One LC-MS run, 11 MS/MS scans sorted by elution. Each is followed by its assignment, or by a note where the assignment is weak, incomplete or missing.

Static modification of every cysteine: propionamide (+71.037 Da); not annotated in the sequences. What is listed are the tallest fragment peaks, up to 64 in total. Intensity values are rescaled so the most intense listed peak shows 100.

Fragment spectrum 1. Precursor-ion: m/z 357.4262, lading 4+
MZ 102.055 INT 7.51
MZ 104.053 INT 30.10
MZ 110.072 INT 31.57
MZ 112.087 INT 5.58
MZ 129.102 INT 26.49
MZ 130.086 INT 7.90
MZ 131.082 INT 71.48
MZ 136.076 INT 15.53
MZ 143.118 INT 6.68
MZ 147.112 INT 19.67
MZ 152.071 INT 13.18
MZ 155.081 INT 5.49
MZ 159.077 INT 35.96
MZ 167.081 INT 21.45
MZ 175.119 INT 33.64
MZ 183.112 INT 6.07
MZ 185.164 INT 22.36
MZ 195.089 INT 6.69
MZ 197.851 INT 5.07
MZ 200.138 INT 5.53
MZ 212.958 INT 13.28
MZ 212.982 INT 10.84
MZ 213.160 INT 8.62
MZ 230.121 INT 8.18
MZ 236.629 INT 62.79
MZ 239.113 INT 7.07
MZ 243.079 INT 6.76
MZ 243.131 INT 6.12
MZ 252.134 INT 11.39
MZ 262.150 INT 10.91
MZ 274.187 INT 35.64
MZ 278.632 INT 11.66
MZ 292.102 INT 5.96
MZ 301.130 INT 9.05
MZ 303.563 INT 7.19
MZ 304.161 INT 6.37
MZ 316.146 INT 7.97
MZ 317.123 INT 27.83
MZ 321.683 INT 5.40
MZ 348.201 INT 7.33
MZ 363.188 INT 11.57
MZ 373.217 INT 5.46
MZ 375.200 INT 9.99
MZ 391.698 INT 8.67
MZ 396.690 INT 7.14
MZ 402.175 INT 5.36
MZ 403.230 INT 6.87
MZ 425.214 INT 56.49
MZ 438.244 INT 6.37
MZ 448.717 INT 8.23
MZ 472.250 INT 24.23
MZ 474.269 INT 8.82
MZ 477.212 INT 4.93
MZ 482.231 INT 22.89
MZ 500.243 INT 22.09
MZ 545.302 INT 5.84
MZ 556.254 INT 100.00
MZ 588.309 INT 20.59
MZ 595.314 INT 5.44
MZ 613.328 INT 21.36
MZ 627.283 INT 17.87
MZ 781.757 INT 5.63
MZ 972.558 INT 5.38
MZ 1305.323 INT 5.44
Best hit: YH[Oxidation]TINGHNAEVR
Assignment confidence: likely, 65%
Next best: none close
Observed mass: 1425.676 Da
Matched peaks:
274.187  y2
175.119  y1
110.072  imm(H)
317.123  b2
482.231  int H[Oxidation]TIN
588.309  y5
627.283  b5-H2O
136.076  imm(Y)
363.188  y6++
474.269  y4
391.698  y7++
448.717  y8++
102.055  imm(E)
403.230  y3
112.087  imm(R-NH3)
477.212  b8++

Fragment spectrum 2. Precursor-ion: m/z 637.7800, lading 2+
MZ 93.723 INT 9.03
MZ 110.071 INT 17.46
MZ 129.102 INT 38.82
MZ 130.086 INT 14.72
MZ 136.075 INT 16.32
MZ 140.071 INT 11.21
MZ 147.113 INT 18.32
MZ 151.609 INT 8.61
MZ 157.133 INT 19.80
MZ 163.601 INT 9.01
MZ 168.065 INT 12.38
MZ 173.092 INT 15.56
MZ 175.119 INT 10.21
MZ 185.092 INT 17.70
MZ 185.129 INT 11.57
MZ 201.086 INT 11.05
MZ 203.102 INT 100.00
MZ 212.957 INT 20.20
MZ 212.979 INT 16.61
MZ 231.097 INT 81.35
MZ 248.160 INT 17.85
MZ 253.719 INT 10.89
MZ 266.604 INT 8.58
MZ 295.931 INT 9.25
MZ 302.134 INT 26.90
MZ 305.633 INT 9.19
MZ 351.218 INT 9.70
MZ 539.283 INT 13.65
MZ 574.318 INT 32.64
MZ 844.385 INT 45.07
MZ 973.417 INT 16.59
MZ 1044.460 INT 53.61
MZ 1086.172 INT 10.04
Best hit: TEAESW[Dioxidation]YQTK
Assignment confidence: probable, 90%
Next best: none close
Monoisotopic mass: 1273.5463 Da | Precursor error: -0.6 ppm | Observed mass: 1273.545 Da | Residues whose order the peaks leave open: T1-E2, S5-W6, Y7-Q8
Matched peaks:
203.102  a2
231.097  b2
1044.460  y8
844.385  y6
129.102  y1-H2O
302.134  b3
147.113  y1
248.160  y2
973.417  y7
136.075  imm(Y)
173.092  int EA-CO
130.086  y1-NH3
539.283  y4
201.086  int EA

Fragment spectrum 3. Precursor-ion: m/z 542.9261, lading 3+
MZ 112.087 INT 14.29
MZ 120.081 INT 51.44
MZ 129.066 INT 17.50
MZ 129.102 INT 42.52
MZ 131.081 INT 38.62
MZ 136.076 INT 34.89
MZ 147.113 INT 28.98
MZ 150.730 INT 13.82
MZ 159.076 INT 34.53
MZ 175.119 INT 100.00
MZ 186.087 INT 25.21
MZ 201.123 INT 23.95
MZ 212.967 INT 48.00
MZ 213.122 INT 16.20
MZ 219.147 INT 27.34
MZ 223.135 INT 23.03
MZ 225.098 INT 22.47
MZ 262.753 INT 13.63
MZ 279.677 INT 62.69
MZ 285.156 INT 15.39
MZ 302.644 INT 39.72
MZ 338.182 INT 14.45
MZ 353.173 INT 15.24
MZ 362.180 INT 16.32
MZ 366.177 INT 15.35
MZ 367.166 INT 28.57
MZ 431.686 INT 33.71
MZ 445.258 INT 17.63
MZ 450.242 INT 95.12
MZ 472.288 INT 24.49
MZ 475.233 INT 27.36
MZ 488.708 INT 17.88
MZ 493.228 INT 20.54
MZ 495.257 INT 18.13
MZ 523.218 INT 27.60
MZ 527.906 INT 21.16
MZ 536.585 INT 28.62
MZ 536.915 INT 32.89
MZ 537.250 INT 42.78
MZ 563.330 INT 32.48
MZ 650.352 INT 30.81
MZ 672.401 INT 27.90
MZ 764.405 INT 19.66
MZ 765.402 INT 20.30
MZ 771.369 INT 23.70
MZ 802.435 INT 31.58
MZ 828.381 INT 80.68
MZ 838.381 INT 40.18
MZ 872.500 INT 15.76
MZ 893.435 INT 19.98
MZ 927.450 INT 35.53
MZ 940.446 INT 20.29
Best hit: HSLHEEENSIFQR picked at isotope +1
Assignment confidence: confident, 99%
Next best: none close
Monoisotopic mass: 1624.7594 Da | Taxon: Bos taurus | Observed mass: 1625.756 Da (M+1 peak) | Residues whose order the peaks leave open: H1-S2, F11-Q12
Matched peaks:
175.119  y1
450.242  y3
120.081  imm(F)
537.250  prec-NH3+++ isotope
302.644  b5++
431.686  b7++
536.915  prec-NH3+++
563.330  y4
650.352  y5
536.585  prec-H2O+++
367.166  b6++
523.218  b9-H2O++
475.233  b4
225.098  b2
765.402  y6 isotope
893.435  y7
764.405  y6
488.708  b8++
338.182  b3
112.087  imm(R-NH3)

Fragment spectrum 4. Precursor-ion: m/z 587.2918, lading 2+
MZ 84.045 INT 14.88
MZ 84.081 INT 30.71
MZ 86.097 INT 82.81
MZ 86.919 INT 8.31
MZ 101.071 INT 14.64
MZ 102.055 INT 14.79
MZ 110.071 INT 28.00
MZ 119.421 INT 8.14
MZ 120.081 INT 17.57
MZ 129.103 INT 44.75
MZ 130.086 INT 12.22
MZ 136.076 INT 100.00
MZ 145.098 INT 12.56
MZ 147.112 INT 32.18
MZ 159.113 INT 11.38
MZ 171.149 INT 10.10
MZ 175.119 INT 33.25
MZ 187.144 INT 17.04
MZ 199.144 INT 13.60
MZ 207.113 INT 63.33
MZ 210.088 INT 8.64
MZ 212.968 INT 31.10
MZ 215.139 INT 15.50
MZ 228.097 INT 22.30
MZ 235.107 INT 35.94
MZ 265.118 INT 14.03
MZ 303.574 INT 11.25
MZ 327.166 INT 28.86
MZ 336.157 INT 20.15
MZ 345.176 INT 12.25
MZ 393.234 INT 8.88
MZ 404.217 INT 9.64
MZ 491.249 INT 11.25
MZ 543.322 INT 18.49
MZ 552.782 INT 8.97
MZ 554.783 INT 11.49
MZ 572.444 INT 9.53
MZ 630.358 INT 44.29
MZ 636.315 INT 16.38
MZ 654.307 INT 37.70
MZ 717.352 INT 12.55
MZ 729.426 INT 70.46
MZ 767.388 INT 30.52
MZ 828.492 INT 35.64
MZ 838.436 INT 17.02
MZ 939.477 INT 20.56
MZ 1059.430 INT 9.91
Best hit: YATALYSAAS[Formyl]K
Assignment confidence: likely, 75%
Next best: YATALYS[Formyl]AASK [unlikely, 10%]
The doubt is over which residue is modified.
Observed mass: 1172.569 Da
Matched peaks (top candidate):
136.076  imm(Y)
86.097  imm(L/I)
207.113  a2
129.103  y1-H2O
654.307  y6
235.107  b2
147.112  y1
84.081  imm(K-NH3)
767.388  y7
939.477  y9
336.157  b3
838.436  y8
130.086  y1-NH3
491.249  y5
404.217  y4

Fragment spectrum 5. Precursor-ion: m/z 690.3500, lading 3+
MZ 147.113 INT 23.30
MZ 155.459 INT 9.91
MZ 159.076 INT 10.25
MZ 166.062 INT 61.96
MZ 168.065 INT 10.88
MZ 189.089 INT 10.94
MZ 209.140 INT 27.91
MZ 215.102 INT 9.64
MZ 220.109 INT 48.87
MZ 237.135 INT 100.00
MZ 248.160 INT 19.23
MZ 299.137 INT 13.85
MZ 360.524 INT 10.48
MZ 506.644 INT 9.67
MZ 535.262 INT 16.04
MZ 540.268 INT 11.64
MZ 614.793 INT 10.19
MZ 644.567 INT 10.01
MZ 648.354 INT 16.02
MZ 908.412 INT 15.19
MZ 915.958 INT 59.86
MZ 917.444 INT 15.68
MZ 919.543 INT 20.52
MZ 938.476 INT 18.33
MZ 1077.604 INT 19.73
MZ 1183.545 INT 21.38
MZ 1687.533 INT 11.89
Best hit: VHPNSVHICAVAVEYETK picked at isotope +2
Assignment confidence: probable, 90%
Next best: none close
Monoisotopic mass: 2066.0255 Da | Taxon: Bos taurus | Observed mass: 2068.028 Da (M+2 peak) | Residues whose order the peaks leave open: V1-H2, P3-S5, V6-A10, V11-E14, Y15-E16
Matched peaks:
237.135  b2
915.958  y16++
209.140  a2
147.113  y1
248.160  y2
938.476  y8
535.262  b5
299.137  int PNS
540.268  y4

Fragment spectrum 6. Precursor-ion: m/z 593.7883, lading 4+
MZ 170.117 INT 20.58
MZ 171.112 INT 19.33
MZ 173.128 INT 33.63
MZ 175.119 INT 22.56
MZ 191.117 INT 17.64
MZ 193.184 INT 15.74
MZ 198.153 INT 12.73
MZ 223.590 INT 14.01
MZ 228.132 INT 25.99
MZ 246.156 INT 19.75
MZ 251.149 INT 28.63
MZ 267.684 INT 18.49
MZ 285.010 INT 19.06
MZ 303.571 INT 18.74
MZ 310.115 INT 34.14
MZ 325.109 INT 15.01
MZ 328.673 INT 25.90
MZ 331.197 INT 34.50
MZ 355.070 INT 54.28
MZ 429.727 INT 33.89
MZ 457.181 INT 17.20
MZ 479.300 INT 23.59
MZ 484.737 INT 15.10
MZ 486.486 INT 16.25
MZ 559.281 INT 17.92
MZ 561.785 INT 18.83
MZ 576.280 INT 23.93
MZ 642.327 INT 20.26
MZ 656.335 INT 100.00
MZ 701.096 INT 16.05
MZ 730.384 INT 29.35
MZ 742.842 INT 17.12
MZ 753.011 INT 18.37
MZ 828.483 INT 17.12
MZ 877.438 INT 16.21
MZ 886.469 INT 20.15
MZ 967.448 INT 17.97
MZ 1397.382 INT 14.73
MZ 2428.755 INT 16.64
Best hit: LGAERDPFSTDTLSSHPPSEAR picked at isotope +2
Assignment confidence: probable, 90%
Next best: none close
Monoisotopic mass: 2369.1248 Da | Taxon: Bos taurus | Observed mass: 2371.124 Da (M+2 peak) | Residues whose order the peaks leave open: A3-D6, P7-F8, S9-L13, S14-H16, P18-E20
Matched peaks:
656.335  y6
328.673  y6++
175.119  y1
642.327  b6
246.156  y2
171.112  b2
753.011  y21+++
967.448  y9
559.281  y5
742.842  y14++

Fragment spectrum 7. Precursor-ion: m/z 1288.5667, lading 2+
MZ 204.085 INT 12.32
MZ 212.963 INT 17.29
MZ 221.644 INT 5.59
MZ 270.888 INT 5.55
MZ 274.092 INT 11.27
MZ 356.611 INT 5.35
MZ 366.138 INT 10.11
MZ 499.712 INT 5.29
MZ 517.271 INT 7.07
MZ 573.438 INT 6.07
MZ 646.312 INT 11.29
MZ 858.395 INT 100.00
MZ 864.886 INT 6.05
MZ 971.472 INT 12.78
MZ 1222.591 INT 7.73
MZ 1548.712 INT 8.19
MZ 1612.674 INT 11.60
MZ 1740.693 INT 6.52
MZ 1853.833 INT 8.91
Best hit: NGNYCVLQM[Oxidation]DQSYIPDENEVR picked at isotope +2
Assignment confidence: possible, 40%
Next best: N[Deamidated]GNYCVLQM[Oxidation]DQSYIPDENEVR picked at isotope +1 [unlikely, 5%]; NGNYCVLQM[Oxidation]DQ[Deamidated]SYIPDENEVR picked at isotope +1 [unlikely, 5%]
A deamidated peptide is hard to tell from a heavier isotope of the unmodified one.
Observed mass: 2575.119 Da (M+2 peak)
Matched peaks (top candidate):
858.395  y7
971.472  y8
646.312  y5
517.271  y4

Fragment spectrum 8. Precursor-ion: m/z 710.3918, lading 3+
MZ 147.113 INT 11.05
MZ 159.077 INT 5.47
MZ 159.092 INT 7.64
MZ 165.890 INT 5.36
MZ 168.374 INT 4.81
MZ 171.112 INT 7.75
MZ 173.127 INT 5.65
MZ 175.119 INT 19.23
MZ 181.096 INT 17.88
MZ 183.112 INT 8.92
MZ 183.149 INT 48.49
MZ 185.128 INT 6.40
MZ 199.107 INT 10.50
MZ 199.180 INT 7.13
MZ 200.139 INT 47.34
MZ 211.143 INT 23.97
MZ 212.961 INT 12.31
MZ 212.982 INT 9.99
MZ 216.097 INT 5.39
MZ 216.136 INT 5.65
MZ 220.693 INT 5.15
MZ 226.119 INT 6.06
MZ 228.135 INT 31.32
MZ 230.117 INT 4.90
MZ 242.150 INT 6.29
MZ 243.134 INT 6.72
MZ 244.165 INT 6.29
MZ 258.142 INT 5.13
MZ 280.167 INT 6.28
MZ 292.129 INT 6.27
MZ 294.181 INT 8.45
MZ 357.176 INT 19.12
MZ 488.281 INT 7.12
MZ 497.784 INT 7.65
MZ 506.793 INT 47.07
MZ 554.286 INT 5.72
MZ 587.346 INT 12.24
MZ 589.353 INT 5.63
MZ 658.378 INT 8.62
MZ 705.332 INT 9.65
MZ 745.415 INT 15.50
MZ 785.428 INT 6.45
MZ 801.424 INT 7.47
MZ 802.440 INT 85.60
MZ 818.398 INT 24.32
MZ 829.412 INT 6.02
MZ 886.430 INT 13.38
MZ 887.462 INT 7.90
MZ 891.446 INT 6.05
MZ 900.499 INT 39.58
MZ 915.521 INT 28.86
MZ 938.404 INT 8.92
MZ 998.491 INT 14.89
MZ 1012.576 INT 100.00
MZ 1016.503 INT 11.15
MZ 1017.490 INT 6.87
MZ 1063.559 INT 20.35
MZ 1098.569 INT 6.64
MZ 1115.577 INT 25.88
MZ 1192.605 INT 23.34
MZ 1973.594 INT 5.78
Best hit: MKTASADLPTVPLGSAVEAIR picked at isotope +2
Assignment confidence: confident, 99%
Next best: none close
Monoisotopic mass: 2126.1405 Da | Taxon: Bos taurus | Observed mass: 2128.154 Da (M+2 peak) | Residues whose order the peaks leave open: M1-T3, A4-D7, P9-T10, E18-I20
Matched peaks:
1012.576  y10
802.440  y8
183.149  int LP-CO
506.793  y10++
915.521  y9
1115.577  b11
818.398  b8
211.143  int LP
175.119  y1
181.096  b3++
745.415  y7
998.491  b10-H2O
587.346  y5
1016.503  b10
199.107  int PT
705.332  b7
658.378  y6
294.181  y5++
171.112  int LG
497.784  y10-H2O++
488.281  y4
1098.569  b11-NH3
785.428  y8-NH3
185.128  int AI
159.077  int AS
216.097  int GSA
258.142  int LGS

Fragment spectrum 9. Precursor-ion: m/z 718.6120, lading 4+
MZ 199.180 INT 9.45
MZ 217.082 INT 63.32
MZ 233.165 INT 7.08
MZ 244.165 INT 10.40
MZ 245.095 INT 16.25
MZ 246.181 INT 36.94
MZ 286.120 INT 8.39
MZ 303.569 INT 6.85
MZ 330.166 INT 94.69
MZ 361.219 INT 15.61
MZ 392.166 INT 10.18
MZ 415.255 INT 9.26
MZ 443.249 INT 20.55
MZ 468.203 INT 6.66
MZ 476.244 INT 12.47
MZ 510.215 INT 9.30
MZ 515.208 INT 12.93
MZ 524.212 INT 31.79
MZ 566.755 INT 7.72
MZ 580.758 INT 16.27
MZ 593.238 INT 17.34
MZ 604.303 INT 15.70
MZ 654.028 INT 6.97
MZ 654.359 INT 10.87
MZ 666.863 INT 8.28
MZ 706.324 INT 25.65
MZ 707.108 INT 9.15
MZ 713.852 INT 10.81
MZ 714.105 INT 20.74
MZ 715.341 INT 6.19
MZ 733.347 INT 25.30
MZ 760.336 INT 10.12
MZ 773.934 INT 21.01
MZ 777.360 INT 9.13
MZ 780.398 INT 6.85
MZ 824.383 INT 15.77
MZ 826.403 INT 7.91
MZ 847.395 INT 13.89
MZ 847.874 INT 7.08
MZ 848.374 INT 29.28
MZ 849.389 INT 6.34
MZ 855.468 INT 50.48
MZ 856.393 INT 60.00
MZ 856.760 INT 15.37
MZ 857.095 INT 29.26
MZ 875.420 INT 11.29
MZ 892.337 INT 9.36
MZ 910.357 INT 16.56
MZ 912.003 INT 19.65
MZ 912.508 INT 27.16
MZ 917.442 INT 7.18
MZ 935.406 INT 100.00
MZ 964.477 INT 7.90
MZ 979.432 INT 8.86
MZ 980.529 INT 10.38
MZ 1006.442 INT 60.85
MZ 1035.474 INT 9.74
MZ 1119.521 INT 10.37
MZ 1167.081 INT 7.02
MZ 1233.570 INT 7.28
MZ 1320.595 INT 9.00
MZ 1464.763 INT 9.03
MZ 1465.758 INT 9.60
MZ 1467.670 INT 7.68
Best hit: CKDDEFTHLYTLIVRPNNTYEVK picked at isotope +2
Assignment confidence: probable, 90%
Next best: none close
Monoisotopic mass: 2868.4116 Da | Taxon: Bos taurus | Observed mass: 2870.419 Da (M+2 peak) | Residues whose order the peaks leave open: C1-T7, T11-L12, I13-V14, P16-E21, V22-K23
Matched peaks:
855.468  y14++
246.181  y2
524.212  b8++
912.508  y15++ isotope
773.934  y13++
714.105  prec-NH3++++ isotope
912.003  y15++
910.357  b7
580.758  b9++
515.208  b8-H2O++
875.420  b14++
654.359  y16+++ isotope
713.852  prec-NH3++++
980.529  y16++
760.336  b12-H2O++
892.337  b7-H2O
286.120  b2-NH3
666.863  y11++
964.477  y8
654.028  y16+++

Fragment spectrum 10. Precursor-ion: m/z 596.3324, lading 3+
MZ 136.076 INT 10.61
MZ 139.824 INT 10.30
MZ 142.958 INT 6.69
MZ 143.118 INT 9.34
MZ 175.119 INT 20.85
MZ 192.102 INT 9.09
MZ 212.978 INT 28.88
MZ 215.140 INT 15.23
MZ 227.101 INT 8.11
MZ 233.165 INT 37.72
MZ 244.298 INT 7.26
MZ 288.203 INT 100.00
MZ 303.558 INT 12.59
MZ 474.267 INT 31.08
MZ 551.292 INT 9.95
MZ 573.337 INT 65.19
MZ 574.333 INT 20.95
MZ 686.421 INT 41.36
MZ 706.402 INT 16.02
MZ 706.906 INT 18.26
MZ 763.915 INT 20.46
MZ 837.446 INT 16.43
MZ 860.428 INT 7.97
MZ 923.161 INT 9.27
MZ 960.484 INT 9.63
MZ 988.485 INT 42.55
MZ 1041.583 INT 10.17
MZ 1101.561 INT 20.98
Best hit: IFDVRN[Deamidated]GGQILVADLR
Assignment confidence: probable, 90%
Next best: none close
Monoisotopic mass: 1785.9737 Da | Precursor error: +0.9 ppm | Taxon: Bos taurus | Observed mass: 1785.975 Da | Residues whose order the peaks leave open: V4-G8, A13-D14
Matched peaks:
288.203  y2
573.337  y5
988.485  b9
686.421  y6
233.165  a2
474.267  y4
1101.561  b10
175.119  y1
763.915  y14++
706.906  y13++ isotope
837.446  y15++
706.402  y13++
551.292  b10++
960.484  a9
860.428  b8

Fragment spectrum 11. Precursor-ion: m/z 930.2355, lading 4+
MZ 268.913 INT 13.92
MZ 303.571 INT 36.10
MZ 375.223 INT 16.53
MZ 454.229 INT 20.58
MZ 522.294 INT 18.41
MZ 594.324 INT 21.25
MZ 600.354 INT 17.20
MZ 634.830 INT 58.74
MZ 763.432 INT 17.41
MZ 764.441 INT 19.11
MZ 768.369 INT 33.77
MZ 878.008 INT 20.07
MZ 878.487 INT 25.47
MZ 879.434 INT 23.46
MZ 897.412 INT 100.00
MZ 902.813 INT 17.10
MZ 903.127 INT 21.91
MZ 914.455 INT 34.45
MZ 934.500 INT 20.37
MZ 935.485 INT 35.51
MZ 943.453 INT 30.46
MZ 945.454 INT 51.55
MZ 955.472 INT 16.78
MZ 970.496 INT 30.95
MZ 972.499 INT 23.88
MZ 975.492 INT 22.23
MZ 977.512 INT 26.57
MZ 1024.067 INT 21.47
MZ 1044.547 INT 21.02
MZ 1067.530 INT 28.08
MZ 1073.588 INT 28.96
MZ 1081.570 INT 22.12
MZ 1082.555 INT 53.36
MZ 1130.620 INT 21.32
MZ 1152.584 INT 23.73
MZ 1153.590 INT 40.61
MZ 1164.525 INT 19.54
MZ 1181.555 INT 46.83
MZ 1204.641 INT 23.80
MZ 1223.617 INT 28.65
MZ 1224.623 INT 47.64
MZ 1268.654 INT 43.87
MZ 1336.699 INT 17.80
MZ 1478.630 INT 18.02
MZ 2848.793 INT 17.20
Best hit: LNKPFIFDTKPLIVQYEVNFQNGIECGGAYVK picked at isotope +2
Assignment confidence: likely, 75%
Next best: LNKPFIFDTKPLIVQYEVN[Deamidated]FQNGIECGGAYVK picked at isotope +1 [unlikely, 10%]
A deamidated peptide is hard to tell from a heavier isotope of the unmodified one.
Taxon: Bos taurus | Observed mass: 3716.913 Da (M+2 peak)
Matched peaks (top candidate):
897.412  y8
1181.555  y11
914.455  y24+++
768.369  y7
1073.588  b18++
1067.530  y10
1024.067  b17++
1130.620  b19++
594.324  y6
878.008  b15++
1164.525  y11-NH3
764.441  b13++
600.354  b5
902.813  b23+++

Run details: Taxonomy: Bos taurus. The peptides come from proteins digested with trypsin. Run on Q Exactive HF.